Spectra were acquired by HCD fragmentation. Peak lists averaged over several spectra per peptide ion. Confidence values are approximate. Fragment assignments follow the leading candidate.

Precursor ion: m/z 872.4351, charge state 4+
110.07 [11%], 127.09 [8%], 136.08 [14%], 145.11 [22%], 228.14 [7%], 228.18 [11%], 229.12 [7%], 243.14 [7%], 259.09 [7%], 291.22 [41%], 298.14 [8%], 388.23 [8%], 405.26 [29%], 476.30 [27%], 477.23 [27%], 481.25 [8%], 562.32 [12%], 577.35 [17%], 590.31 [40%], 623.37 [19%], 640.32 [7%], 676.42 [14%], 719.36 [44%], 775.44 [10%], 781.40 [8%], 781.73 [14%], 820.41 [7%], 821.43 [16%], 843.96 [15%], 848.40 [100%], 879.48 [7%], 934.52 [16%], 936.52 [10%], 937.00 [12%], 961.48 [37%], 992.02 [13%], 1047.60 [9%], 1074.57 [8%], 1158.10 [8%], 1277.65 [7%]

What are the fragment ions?
110.07 imm(H), 145.11 tag ion, 228.14 NL internal, 229.12 ID internal, 243.14 LE internal, 259.09 EE internal, 291.22 y1, 388.23 y2-NH3, 405.26 y2, 476.30 y3, 477.23 b3, 562.32 a4, 590.31 b4, 623.37 y4, 640.32 HK[iTRAQ4plex]DD internal, 719.36 b5, 775.44 y11-H3PO4++, 781.40 b18+++, 781.73 b18+++ isotope, 820.41 a6, 821.43 y6-H3PO4, 843.96 y12-H3PO4++, 848.40 b6, 879.48 y13-H3PO4++, 934.52 y7-H3PO4, 961.48 b7, 1047.60 y8-H3PO4, 1074.57 b8, 1158.10 y18-H3PO4++, 1277.65 y10-H3PO4

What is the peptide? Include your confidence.
- [iTRAQ4plex]-MSNLEEIIDSLQNAHK[iTRAQ4plex]DDILS[Phospho]EFANK[iTRAQ4plex]	near certain

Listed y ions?
y1, y2, y3 and y4.

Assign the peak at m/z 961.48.
That peak, m/z 961.48, is b7: the first 7 residues (MSNLEEI), charge 1+.

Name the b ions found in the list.
b3, b4, b5, b6, b7, b8 and b18.